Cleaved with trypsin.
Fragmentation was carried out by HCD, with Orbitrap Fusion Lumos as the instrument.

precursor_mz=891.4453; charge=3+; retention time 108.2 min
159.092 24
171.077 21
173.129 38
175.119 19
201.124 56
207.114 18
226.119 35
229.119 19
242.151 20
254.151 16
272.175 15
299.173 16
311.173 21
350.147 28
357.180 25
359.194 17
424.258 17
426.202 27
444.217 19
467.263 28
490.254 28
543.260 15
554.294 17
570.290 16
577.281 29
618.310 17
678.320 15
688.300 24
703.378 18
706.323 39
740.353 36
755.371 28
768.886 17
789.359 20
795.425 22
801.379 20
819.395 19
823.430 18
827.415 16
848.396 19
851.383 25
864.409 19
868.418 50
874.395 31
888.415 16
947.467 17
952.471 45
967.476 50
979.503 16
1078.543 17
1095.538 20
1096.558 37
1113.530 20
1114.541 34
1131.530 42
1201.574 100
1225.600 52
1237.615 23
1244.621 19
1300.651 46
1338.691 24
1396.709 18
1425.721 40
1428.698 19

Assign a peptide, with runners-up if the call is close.
TVGGFDEISPAGIQVSFVQYSDEVK (firm)

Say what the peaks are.
* 1201.574 = y_10
* 201.124 = b_2
* 967.476 = y_8
* 868.418 = y_7
* 1300.651 = y_11
* 1131.530 = b_12
* 173.129 = a_2
* 740.353 = y_6
* 226.119 = internal PAG
* 1114.541 = y_9
* 577.281 = y_5
* 467.263 = internal PAGIQ
* 490.254 = y_4
* 851.383 = y_7-NH3
* 688.300 = b_7-H2O
* 801.379 = b_8-H2O
* 242.151 = internal IQ
* 1113.530 = b_12-H2O
* 229.119 = internal EV
* 1244.621 = b_13
* 444.217 = b_5-H2O
* 819.395 = b_8
* 1428.698 = y_12
* 888.415 = b_9-H2O
* 299.173 = internal GIQ

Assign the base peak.
Peak at m/z 1201.574, assigned y_10: the last 10 residues (SFVQYSDEVK), charge 1+.

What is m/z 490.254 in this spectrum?
For m/z 490.254, the assignment is y_4: the last 4 residues (DEVK), charge 1+.

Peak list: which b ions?
b2, b8, b12 and b13.

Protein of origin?
Collagen alpha-1(XII) chain (COL12A1, Q99715), residues 2349 to 2373.